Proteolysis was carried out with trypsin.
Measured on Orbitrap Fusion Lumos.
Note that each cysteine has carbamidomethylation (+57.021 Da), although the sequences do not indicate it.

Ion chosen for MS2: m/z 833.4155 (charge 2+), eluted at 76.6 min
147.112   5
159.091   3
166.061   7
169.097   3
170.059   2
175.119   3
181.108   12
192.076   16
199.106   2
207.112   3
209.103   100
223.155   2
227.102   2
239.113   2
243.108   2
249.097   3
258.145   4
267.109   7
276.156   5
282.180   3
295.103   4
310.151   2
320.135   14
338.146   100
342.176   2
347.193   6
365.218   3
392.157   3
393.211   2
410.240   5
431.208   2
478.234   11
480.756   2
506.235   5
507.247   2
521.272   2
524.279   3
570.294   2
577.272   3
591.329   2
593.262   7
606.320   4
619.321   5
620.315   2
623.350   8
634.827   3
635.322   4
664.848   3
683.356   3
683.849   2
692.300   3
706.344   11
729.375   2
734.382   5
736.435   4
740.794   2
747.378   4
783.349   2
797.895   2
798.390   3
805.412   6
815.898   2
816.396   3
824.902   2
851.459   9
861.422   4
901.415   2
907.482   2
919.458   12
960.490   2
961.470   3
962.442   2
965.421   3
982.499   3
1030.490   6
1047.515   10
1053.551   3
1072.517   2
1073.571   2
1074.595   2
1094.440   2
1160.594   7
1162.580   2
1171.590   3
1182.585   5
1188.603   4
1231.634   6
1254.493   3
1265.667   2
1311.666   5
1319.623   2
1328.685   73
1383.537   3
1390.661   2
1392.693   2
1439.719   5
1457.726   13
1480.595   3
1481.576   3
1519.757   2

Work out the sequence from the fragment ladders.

Given a precursor m/z of 833.4155 and a charge of 2+, the neutral mass equals 1664.816 Da.

y-ion ladder, read starting at the C-terminus, from H2O plus a proton (19.018):
y1 147.112: +128.094 = K
y2 276.156: +129.044 = E
y3 347.193: +71.037 = A
y4 478.234: +131.041 = M
y5 593.262: +115.028 = D
y6 706.344: +113.082 = L/I
y7 805.412: +99.068 = V
y8 919.458: +114.046 = N
y9 1047.515: +128.057 = Q
y10 1160.594: +113.079 = L/I
y11 1231.634: +71.040 = A
y12 1328.685: +97.051 = P
y13 1457.726: +129.041 = E
Last y -> MH+ (whole peptide): 208.10 = a gap that may be A + H (this step gives no order)

b series (read from the N-terminus; start 1.007, a proton):
b2 209.103: +208.096 = a gap that may be A + H (this step gives no order)
b3 338.146: +129.043 = E
b5 506.235: +168.089 = a gap that may be A + P (this step gives no order)
b6 619.321: +113.086 = L/I
b7 747.378: +128.057 = Q
b8 861.422: +114.044 = N
b9 960.490: +99.068 = V
b10 1073.571: +113.081 = L/I
b11 1188.603: +115.032 = D
b13 1390.661: +202.058 = a gap that may be A + M, or D + S (this step gives no order)
Remainder from the last b ion to MH+ minus water: 257.15 = a gap that may be E + K, or R + T (this step gives no order)

That gives (208.096 Da)EPALQNVLDMAEK; these steps do not settle the rest. Each L may be isoleucine.

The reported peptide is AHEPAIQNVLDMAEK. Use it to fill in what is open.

AH weighs 208.096, for the gap of 208.096.
Whole peptide: calculated 1664.819 Da, measured 1664.816.

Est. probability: 0.99
Fragment assignments:
| m/z | ion |
|---|---|
| 209.103 | b2 |
| 338.146 | b3 |
| 1328.685 | y12 |
| 320.135 | b3-H2O |
| 1457.726 | y13 |
| 919.458 | y8 |
| 181.108 | a2 |
| 478.234 | y4 |
| 706.344 | y6 |
| 1047.515 | y9 |
| 623.350 | internal-PAIQNV |
| 593.262 | y5 |
| 1160.594 | y10 |
| 267.109 | internal-HE |
| 347.193 | y3 |
| 805.412 | y7 |
| 1030.490 | y9-NH3 |
| 1231.634 | y11 |
| 506.235 | b5 |
| 147.112 | y1 |
| 619.321 | b6 |
| 276.156 | y2 |
| 410.240 | internal-PAIQ |
| 1311.666 | y12-NH3 |
| 1439.719 | y13-H2O |
| 258.145 | y2-H2O |
| 1188.603 | b11 |
| 747.378 | b7 |
| 861.422 | b8 |
| 169.097 | internal-PA |
| 664.848 | y12(2+) |
| 524.279 | internal-PAIQN |
| 798.390 | y14(2+) 13C |
| 282.180 | internal-PAI |
| 249.097 | internal-HE-H2O |
| 227.102 | internal-EP |
| 960.490 | b9 |
| 239.113 | internal-HE-CO |
| 342.176 | internal-QNV |
| 1073.571 | b10 |
| 824.902 | p-NH3(2+) |
| 310.151 | a3 |
| 1390.661 | b13 |
| 431.208 | b8(2+) |
| 243.108 | internal-QN |
| 797.895 | y14(2+) |
| 199.106 | internal-EP-CO |
| 729.375 | y13(2+) |